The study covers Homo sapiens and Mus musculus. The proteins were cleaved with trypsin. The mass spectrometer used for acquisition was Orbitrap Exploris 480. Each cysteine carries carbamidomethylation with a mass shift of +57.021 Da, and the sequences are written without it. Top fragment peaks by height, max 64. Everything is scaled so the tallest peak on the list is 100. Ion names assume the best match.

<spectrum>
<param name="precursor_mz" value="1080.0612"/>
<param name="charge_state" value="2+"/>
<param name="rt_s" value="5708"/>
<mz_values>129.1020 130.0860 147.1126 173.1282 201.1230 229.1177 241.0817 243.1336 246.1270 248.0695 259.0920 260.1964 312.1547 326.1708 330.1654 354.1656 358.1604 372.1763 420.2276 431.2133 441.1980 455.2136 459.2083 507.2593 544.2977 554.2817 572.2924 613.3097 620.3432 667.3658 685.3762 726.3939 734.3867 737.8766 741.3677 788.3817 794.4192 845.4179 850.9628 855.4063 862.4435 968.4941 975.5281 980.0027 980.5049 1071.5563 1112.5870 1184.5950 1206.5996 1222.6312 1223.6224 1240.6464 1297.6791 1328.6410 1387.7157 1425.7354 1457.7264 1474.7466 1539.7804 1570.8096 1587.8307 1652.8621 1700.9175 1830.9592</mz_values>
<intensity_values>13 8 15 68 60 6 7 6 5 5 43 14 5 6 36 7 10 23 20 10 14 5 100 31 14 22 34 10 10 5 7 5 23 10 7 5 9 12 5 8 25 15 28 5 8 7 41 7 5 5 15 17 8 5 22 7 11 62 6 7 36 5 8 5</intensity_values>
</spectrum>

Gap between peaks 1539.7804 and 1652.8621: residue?
That is a gap of 113.0817, so it matches leucine or isoleucine (L/I) (residue mass 113.0841).

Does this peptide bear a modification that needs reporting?
No, nothing to report.

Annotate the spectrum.
y1-18 129.1020
y1-17 130.0860
y1 147.1126
a2 173.1282
b2 201.1230
internal-VE 229.1177
internal-EE-18 241.0817
internal-EI 243.1336
internal-SC 248.0695
internal-EE 259.0920
y2 260.1964
b3-18 312.1547
b3 330.1654
internal-EEI-18 354.1656
internal-VEE 358.1604
internal-EEI 372.1763
y3 420.2276
a4 431.2133
b4-18 441.1980
b4 459.2083
y4 507.2593
a5 544.2977
b5-18 554.2817
b5 572.2924
y5 620.3432
b6-18 667.3658
b6 685.3762
y6 734.3867
y12(2+) 737.8766
y13(2+) 794.4192
y7-17 845.4179
y14(2+) 850.9628
y7 862.4435
y8 975.5281
y16(2+) 980.0027
y16(2+) 13C 980.5049
prec-17(2+) 1071.5563
y9 1112.5870
b10 1184.5950
y10-18 1222.6312
y10-17 1223.6224
y10 1240.6464
b11 1297.6791
y11 1387.7157
b12 1425.7354
y12-17 1457.7264
y12 1474.7466
b13 1539.7804
y13-17 1570.8096
y13 1587.8307
b14 1652.8621
y14 1700.9175

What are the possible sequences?
TVEEIISFQHLQNLSCLK
P(correct): 0.99

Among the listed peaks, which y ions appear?
y1, y2, y3, y4, y5, y6, y7, y8, y9, y10, y11, y12, y13, y14 and y16.

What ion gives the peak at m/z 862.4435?
That peak, m/z 862.4435, is y7: the last 7 residues (QNLSCLK), charge 1+.